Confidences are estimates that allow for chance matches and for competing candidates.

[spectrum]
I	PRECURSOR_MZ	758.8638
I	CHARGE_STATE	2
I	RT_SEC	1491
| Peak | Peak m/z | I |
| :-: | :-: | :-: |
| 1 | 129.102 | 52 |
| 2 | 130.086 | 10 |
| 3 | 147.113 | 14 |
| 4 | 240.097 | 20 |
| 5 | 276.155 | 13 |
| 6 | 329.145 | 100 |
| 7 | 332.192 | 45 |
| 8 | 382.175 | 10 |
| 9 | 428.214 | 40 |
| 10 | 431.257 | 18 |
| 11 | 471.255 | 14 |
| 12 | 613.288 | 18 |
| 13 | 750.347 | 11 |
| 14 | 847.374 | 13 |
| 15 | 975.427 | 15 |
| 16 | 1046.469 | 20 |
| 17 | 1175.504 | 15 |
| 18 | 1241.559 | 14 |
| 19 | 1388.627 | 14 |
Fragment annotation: 147.11 [y1] | 276.16 [y2] | 847.37 [y7] | 975.43 [y8] | 1046.47 [y9] | 1175.50 [y10] | 1388.63 [y13] | 471.26 [b5] | 1241.56 [b12] | 129.10 [y1-H2O] | 130.09 [y1-NH3] | 750.35 [parent-NH3²⁺] | 329.15 [internal-EAQ] | 428.21 [internal-VEAQ]
Proposed peptides:
1. KGGVEAQQAENEEK: 99%
Calculated mass: 1515.7165 Da
Precursor mass error: -2.3 ppm
Intensity explained: 75%
Bonds covered: 7 of 13
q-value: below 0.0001
Protein match: Phosphoserine aminotransferase (SER1, P33330)
Organism: Saccharomyces cerevisiae
Order taken from the database: G2-V4, Q8-E12

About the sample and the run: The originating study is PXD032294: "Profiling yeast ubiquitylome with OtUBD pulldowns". The sample is from Saccharomyces cerevisiae. Experimental condition: material: whole cell lysate, affinity pulldown eluate; medium: YPD; time: mid-exponential phase. For digestion, trypsin was used. Measured on Q Exactive.